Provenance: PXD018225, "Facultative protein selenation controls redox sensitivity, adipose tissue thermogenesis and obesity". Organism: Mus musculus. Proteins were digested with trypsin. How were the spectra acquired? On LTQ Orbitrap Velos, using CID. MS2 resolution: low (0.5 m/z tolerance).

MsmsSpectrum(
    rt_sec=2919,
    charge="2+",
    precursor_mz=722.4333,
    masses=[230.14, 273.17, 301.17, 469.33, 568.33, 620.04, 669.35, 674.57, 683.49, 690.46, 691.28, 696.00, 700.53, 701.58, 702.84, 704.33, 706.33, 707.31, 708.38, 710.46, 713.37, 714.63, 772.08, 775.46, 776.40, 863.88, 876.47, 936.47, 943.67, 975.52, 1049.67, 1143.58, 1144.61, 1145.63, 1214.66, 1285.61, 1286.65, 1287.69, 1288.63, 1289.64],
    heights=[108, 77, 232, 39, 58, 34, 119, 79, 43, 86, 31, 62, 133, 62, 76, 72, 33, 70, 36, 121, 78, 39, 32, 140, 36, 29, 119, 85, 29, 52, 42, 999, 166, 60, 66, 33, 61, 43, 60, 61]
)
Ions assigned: y(7) = 775.46, y(8) = 876.47, y(9) = 975.52, y(11) = 1143.58, b(1) = 301.17, b(3) = 469.33, b(4) = 568.33, b(5) = 669.35, b(8) = 936.47, b(9) = 1049.67, a(1) = 273.17, precursor-H2O(2+) = 713.37, y(7)+i = 776.40, y(11)+i = 1144.61
Interpretation: [+229.1629]-APAVTPAVLGYR
Match confidence: 99%
Elemental formula: C64[13C]4H111N16[15N]O17; Calculated mass: 1442.8448 Da; Precursor mass error: +5.0 ppm; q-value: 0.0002; Protein's organism: Mus musculus; Measured neutral mass: 1442.852 Da; Stretches of unproven order: P2-A3, P6-V8, G10-R12